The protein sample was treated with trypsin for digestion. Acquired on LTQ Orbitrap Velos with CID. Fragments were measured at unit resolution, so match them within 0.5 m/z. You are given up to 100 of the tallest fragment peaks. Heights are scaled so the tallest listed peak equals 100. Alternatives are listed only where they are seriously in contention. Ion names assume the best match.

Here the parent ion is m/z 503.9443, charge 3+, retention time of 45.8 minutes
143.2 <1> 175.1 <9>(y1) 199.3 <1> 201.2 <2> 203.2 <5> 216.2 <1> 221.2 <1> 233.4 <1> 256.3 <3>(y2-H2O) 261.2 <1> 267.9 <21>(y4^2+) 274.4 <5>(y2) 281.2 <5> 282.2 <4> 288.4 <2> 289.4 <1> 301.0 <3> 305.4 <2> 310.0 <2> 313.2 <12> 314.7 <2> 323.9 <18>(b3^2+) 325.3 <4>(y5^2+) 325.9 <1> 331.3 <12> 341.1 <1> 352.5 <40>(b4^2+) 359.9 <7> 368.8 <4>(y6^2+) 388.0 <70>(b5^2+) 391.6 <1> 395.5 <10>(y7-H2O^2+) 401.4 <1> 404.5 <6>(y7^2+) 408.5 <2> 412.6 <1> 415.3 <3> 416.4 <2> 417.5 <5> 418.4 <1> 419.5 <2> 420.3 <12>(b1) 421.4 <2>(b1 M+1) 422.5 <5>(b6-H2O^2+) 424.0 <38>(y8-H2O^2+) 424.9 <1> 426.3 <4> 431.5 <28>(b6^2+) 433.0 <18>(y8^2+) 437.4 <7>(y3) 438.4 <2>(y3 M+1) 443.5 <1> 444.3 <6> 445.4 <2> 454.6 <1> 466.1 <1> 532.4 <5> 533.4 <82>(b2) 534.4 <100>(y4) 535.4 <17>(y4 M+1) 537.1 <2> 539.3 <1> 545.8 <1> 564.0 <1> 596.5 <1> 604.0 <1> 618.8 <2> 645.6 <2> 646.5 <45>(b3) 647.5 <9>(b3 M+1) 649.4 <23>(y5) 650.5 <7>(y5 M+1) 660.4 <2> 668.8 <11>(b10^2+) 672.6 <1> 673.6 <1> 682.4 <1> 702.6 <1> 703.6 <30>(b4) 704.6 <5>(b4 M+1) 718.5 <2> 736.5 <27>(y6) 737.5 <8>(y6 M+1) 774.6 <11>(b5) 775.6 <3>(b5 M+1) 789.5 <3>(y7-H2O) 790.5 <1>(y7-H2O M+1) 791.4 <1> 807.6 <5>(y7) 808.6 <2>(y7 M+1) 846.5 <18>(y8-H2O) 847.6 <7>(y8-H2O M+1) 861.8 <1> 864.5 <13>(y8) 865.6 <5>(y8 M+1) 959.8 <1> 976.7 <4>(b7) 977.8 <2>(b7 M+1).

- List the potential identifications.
  [+304.2054]-DILGASDPYVR
How sure: high

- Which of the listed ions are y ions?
  y1, y2, y3, y4, y5, y6, y7 and y8.